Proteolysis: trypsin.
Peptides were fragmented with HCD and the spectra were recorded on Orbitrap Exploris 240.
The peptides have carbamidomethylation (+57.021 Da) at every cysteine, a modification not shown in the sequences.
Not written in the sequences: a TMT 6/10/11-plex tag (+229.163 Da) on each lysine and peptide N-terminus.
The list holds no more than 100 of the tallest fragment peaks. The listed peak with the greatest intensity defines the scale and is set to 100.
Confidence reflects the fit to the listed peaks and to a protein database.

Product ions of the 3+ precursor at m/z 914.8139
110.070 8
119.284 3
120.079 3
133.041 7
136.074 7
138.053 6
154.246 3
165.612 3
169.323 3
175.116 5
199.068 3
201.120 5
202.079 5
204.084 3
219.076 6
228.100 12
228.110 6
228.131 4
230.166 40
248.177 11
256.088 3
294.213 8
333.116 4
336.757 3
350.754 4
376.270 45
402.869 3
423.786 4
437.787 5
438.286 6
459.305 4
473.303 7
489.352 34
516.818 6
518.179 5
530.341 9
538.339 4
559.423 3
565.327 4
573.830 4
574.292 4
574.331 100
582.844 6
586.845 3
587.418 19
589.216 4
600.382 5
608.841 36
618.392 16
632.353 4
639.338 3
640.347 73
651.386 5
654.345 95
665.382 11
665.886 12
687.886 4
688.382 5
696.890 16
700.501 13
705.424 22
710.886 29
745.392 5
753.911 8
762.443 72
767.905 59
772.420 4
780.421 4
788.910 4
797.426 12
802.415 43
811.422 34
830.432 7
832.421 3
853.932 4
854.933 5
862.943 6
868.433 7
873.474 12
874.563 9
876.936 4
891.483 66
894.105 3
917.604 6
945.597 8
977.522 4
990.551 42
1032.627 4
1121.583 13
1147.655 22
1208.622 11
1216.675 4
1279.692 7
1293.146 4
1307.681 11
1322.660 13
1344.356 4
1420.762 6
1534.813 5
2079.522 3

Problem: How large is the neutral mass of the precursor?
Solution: The expression (m/z − 1.00728) × 3 evaluates to 2741.420 Da.

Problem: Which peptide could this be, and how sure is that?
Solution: KISSASDCINSMVEGSELK [0.99]

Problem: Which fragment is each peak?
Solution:
m/z 376.270: y1+
m/z 489.352: y2+
m/z 618.392: y3+
m/z 705.424: y4+
m/z 762.443: y5+
m/z 891.483: y6+
m/z 990.551: y7+
m/z 1121.583: y8+
m/z 1208.622: y9+
m/z 1322.660: y10+
m/z 587.418: b1+
m/z 294.213: b1++
m/z 700.501: b2+
m/z 350.754: b2++
m/z 874.563: b4+
m/z 437.787: b4++
m/z 945.597: b5+
m/z 473.303: b5++
m/z 1032.627: b6+
m/z 516.818: b6++
m/z 1147.655: b7+
m/z 574.331: b7++
m/z 1307.681: b8+
m/z 654.345: b8++
m/z 1420.762: b9+
m/z 710.886: b9++
m/z 1534.813: b10+
m/z 767.905: b10++
m/z 811.422: b11++
m/z 876.936: b12++
m/z 600.382: y3-H2O+
m/z 873.474: y6-H2O+
m/z 565.327: b7-H2O++
m/z 802.415: b11-H2O++
m/z 868.433: b12-NH3++
m/z 559.423: a1+
m/z 917.604: a5+
m/z 1279.692: a8+
m/z 201.120: IS internal
m/z 202.079: NS internal
m/z 219.076: SM internal
m/z 228.131: IN internal
m/z 333.116: NSM internal
m/z 133.041: immonium C(cam)
m/z 230.166: whole tag

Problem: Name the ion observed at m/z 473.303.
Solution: m/z 473.303, ion b5++, the first 5 residues (KISSA), charge 2+.

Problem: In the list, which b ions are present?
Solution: b1, b2, b4, b5, b6, b7, b8, b9, b10, b11 and b12.

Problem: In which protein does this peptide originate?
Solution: Inactive phospholipase C-like protein 2 (Plcl2, Q8K394), residues 133 to 151.

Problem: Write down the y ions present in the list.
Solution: y1, y2, y3, y4, y5, y6, y7, y8, y9 and y10.